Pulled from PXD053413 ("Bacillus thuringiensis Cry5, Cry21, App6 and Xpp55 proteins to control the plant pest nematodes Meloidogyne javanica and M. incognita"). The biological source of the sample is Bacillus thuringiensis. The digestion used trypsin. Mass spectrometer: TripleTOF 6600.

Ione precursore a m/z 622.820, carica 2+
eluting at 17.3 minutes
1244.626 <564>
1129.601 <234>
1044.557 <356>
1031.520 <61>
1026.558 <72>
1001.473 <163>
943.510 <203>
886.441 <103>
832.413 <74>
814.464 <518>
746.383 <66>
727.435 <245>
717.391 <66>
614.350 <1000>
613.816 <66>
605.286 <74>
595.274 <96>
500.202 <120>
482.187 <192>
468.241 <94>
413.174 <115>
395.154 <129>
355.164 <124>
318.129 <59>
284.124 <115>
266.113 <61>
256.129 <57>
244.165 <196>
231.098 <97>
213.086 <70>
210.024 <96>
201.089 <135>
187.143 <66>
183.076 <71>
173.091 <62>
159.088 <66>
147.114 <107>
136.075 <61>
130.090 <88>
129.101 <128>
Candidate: EATESLPEQIK (tentative) or EATESIPEQIK (tentative)
Mass alone cannot separate the I and L versions.
Peak assignments (first sequence):
y5	614.35
y7	814.46
y9	1044.56
y6	727.44
y8	943.51
b2	201.09
y1-H2O	129.10
int. PEQ	355.16
b5-H2O	500.20
b3-H2O	284.12
y1	147.11
int. TE	231.10
b2-H2O	183.08
int. TE-H2O	213.09
p-H2O 2+	613.82
a2	173.09
int. TES	318.13